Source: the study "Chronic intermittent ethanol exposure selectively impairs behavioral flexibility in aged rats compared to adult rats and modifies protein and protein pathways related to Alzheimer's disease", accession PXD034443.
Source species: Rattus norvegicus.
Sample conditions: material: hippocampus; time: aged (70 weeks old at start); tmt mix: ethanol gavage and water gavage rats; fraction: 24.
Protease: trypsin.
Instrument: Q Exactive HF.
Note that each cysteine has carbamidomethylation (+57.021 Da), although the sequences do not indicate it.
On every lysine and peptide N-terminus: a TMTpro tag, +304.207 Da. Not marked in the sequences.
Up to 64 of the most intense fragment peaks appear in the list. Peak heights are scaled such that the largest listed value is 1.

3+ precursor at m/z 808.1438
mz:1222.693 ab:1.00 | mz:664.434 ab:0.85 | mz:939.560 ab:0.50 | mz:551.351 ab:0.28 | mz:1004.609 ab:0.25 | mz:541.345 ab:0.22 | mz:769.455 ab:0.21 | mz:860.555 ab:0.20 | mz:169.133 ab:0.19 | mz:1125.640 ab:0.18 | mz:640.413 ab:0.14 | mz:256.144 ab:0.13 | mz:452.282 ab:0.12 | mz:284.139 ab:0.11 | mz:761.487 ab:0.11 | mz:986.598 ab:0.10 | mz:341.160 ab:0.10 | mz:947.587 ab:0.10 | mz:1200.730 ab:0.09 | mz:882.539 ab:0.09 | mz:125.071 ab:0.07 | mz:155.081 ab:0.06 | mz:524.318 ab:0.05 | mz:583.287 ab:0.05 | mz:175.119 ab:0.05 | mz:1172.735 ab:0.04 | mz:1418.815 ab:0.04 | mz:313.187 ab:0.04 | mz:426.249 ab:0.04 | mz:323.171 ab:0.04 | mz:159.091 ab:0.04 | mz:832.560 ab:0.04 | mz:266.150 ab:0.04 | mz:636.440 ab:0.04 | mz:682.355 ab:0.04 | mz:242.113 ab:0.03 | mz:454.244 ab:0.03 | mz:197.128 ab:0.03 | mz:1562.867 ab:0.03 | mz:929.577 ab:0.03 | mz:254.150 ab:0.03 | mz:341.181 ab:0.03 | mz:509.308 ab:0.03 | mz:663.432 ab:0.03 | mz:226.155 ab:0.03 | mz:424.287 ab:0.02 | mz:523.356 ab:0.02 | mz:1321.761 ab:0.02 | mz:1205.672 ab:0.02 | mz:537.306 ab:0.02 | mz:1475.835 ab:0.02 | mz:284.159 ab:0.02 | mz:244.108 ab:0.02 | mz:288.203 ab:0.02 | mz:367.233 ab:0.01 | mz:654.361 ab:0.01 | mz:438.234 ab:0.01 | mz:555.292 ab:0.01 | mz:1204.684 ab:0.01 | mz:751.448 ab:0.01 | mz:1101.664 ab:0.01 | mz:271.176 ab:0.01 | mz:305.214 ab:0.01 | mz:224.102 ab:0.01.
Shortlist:
#1 FVLPVSGPVPWGIEVPGVIR	99%
Calculated monoisotopic mass: 2421.4109 Da
Precursor mass error: -0.5 ppm
Matched intensity: 95%
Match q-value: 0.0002
Precursor neutral mass: 2421.410 Da
Peak labels:
mz:1222.693 ab:1.00 [y11] | mz:664.434 ab:0.85 [b3] | mz:939.560 ab:0.50 [y9] | mz:551.351 ab:0.28 [b2] | mz:1004.609 ab:0.25 [b7] | mz:541.345 ab:0.22 [y5] | mz:769.455 ab:0.21 [y7] | mz:860.555 ab:0.20 [b5] | mz:169.133 ab:0.19 [int. PV-CO] | mz:1125.640 ab:0.18 [y10] | mz:640.413 ab:0.14 [y6] | mz:256.144 ab:0.13 [int. PW-CO] | mz:452.282 ab:0.12 [b1] | mz:284.139 ab:0.11 [int. PW] | mz:761.487 ab:0.11 [b4] | mz:986.598 ab:0.10 [b7-H2O] | mz:341.160 ab:0.10 [int. PWG] | mz:947.587 ab:0.10 [b6] | mz:1200.730 ab:0.09 [b9] | mz:882.539 ab:0.09 [y8] | mz:125.071 ab:0.07 [?] | mz:155.081 ab:0.06 [int. GP] | mz:524.318 ab:0.05 [y5-NH3] | mz:583.287 ab:0.05 [int. PWGIE] | mz:175.119 ab:0.05 [y1] | mz:1172.735 ab:0.04 [a9] | mz:1418.815 ab:0.04 [y13] | mz:313.187 ab:0.04 [?] | mz:426.249 ab:0.04 [?] | mz:323.171 ab:0.04 [?] | mz:159.091 ab:0.04 [W immonium] | mz:832.560 ab:0.04 [a5] | mz:266.150 ab:0.04 [int. PVS-H2O] | mz:636.440 ab:0.04 [a3] | mz:682.355 ab:0.04 [int. PWGIEV] | mz:242.113 ab:0.03 [int. SGP] | mz:454.244 ab:0.03 [int. PWGI] | mz:197.128 ab:0.03 [int. PV] | mz:1562.867 ab:0.03 [y15] | mz:929.577 ab:0.03 [b6-H2O] | mz:254.150 ab:0.03 [int. GPV] | mz:341.181 ab:0.03 [int. PVSG] | mz:509.308 ab:0.03 [?] | mz:663.432 ab:0.03 [?] | mz:226.155 ab:0.03 [?] | mz:424.287 ab:0.02 [a1] | mz:523.356 ab:0.02 [a2] | mz:1321.761 ab:0.02 [y12] | mz:1205.672 ab:0.02 [y11-NH3] | mz:537.306 ab:0.02 [int. PVSGPV] | mz:1475.835 ab:0.02 [y14] | mz:284.159 ab:0.02 [int. PVS] | mz:244.108 ab:0.02 [int. WG] | mz:288.203 ab:0.02 [y2] | mz:367.233 ab:0.01 [int. PGVI] | mz:654.361 ab:0.01 [?] | mz:438.234 ab:0.01 [int. PVSGP] | mz:555.292 ab:0.01 [?] | mz:1204.684 ab:0.01 [y11-H2O] | mz:751.448 ab:0.01 [y7-H2O] | mz:1101.664 ab:0.01 [b8] | mz:271.176 ab:0.01 [y5++] | mz:305.214 ab:0.01 [intact tag] | mz:224.102 ab:0.01 [int. SGP-H2O].